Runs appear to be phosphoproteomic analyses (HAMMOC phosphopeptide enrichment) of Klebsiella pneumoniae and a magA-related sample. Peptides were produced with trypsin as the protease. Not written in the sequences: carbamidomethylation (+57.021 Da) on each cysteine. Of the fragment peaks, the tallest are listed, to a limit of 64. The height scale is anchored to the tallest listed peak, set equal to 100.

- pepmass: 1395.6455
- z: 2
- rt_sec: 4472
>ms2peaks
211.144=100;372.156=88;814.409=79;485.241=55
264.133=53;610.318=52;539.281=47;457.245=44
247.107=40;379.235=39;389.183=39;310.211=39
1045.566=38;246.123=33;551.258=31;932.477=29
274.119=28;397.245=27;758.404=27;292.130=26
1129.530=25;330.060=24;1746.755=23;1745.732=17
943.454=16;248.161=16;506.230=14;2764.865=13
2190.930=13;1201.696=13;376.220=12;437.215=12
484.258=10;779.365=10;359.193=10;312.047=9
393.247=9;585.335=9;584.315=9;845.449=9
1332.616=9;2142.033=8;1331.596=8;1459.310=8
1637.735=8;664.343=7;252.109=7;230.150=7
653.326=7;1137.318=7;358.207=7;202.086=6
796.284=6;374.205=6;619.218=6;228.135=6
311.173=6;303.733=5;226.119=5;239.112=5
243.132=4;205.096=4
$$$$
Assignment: QYPIVSIEDGLDESDWEGFAYQTK, fairly high
Molecular formula: C126H180N28O44
Backbone bonds with an ion: 10 of 23
Order not shown by the fragments: Q1-Y2, I4-E13, S14-D15, G18-F19, T23-K24
Ion assignments: internal-GF 205.096; internal-PI 211.144; y2-18 230.150; internal-IE 243.132; y2 248.161; a2 264.133; b2-18 274.119; b2 292.130; internal-PIV 310.211; y3-18 358.207; y3-17 359.193; b3-17 372.156; internal-YPI 374.205; y3 376.220; b3 389.183; internal-PIVS 397.245; b4-18 484.258; b4-17 485.241; y4 539.281; b5-17 584.315; y5 610.318; y7 814.409; y8 943.454; y9 1129.530; y11 1331.596